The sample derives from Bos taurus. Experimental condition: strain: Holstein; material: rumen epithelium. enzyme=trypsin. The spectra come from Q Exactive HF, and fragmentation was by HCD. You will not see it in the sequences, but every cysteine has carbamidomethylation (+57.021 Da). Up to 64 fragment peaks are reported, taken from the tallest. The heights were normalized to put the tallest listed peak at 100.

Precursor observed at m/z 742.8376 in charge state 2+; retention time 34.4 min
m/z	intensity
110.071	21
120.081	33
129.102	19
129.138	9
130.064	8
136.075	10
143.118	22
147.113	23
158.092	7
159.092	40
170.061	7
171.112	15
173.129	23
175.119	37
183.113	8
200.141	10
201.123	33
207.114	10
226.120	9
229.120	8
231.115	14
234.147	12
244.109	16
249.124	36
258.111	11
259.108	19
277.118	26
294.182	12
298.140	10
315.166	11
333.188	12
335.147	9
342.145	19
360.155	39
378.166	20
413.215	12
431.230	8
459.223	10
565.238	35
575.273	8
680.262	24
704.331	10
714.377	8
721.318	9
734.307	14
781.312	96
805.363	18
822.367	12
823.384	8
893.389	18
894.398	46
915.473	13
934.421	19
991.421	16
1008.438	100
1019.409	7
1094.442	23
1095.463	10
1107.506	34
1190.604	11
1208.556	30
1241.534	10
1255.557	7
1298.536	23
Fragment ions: 175.119 [y_1 +R], 565.238 [y_4 +TCE], 680.262 [y_5 +D], 781.312 [y_6 +T], 894.398 [y_7 +I], 1008.438 [y_8 +N], 1107.506 [y_9 +V], 1208.556 [y_10 +T], 277.118 [b_2 +EF], 378.166 [b_3 +T], 158.092 [y_1-NH3], 991.421 [y_8-NH3], 259.108 [b_2-H2O], 360.155 [b_3-H2O], 459.223 [b_4-H2O], 249.124 [a_2], 173.129 [int(TV-CO)], 183.113 [int(TV-H2O)], 201.123 [int(TV)], 315.166 [int(TVN)], 120.081 [imm. F]
Likeliest peptide: EFTVNITDTCER
Conf.: 0.99
Mods: only the fixed ones
Formula: C61H97N17O24S
Monoisotopic mass: 1483.6613 Da
Precursor mass error: -0.4 ppm
Cleavages seen: 8 of 11
Protein: DnaJ homolog subfamily A member 3, mitochondrial (DNAJA3, A0AAA9U0R9)
Protein positions: 227-238
Taxon: Bos taurus
Measured neutral mass: 1483.661 Da
Stretches of unproven order: E1-F2, T9-E11